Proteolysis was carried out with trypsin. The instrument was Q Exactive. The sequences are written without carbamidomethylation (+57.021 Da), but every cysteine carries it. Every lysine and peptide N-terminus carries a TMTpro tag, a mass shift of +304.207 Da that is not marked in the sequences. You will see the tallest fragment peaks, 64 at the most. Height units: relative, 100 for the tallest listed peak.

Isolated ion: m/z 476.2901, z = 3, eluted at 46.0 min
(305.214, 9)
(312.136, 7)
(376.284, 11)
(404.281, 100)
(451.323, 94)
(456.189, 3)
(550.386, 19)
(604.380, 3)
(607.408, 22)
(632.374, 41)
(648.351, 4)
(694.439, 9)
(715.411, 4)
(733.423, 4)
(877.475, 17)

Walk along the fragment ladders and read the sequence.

The uncharged mass of the precursor at m/z 476.2901 (3+) is 1425.848 Da.

y series (read from the C-terminus; start 19.018, water plus a proton):
y1 451.323: +432.305 = K(+304.21)
y2 550.386: +99.063 = V
y3 607.408: +57.022 = G
y4 694.439: +87.031 = S
MH+ - last y ion: 732.42 = a gap, not read here

b series, N-terminal end first, starting from the mass of a proton (1.007):
b1 404.281: +403.274 = V with the terminal +304.21
b3 632.374: +228.093 = a gap (could be D + L/I, or E + V, or M + P, or N + N, in either order)
b4 733.423: +101.049 = T
b6 877.475: +144.052 = a gap (could be G + S, in either order)
Remaining mass between the last b ion and MH+ - H2O: 531.37 = a gap (could be K(+304.21) + V, in either order)

These singly charged ions give only part of the sequence: V(228.093 Da)TSGVK.

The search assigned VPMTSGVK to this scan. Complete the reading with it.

PM weighs 228.093, for the gap of 228.093.
Calculated mass 1425.851 Da; observed 1425.848 Da.

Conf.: confident
Interpreted peaks:
- intact tag, 305.214
- a1, 376.284
- b1, 404.281
- y1, 451.323
- y2, 550.386
- a3, 604.380
- y3, 607.408
- b3, 632.374
- y4, 694.439
- b4-18, 715.411
- b4, 733.423
- b6, 877.475